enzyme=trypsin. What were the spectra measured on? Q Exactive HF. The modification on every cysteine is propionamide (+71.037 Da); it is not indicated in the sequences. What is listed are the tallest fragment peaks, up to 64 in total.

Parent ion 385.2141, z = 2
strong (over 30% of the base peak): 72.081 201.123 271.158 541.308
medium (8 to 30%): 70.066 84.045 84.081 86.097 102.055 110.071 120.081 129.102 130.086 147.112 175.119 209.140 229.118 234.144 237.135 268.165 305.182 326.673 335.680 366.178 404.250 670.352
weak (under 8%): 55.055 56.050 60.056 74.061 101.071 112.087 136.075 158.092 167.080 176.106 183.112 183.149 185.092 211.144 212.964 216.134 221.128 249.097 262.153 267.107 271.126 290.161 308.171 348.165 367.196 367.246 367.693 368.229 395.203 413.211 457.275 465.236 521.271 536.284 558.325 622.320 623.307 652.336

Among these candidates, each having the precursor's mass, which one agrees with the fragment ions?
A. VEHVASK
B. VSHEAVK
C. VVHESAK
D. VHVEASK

Candidate A, VEHVASK. Ion matches (b and y): 12 for A, 4 for B, 6 for C and 9 for D.

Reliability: 99%
Peak assignments: 147.112 = y1; 234.144 = y2; 305.182 = y3; 404.250 = y4; 541.308 = y5; 271.158 = y5^2+; 670.352 = y6; 335.680 = y6^2+; 229.118 = b2; 366.178 = b3; 536.284 = b5; 623.307 = b6; 129.102 = y1-H2O; 130.086 = y1-NH3; 216.134 = y2-H2O; 262.153 = y5-H2O^2+; 652.336 = y6-H2O; 326.673 = y6-H2O^2+; 348.165 = b3-H2O; 201.123 = a2; 209.140 = int. HV-CO; 237.135 = int. HV; 249.097 = int. EH-H2O; 267.107 = int. EH; 308.171 = int. HVA; 395.203 = int. HVAS; 72.081 = immonium V; 84.045 = immonium E-H2O; 84.081 = immonium K-NH3; 102.055 = immonium E; 110.071 = immonium H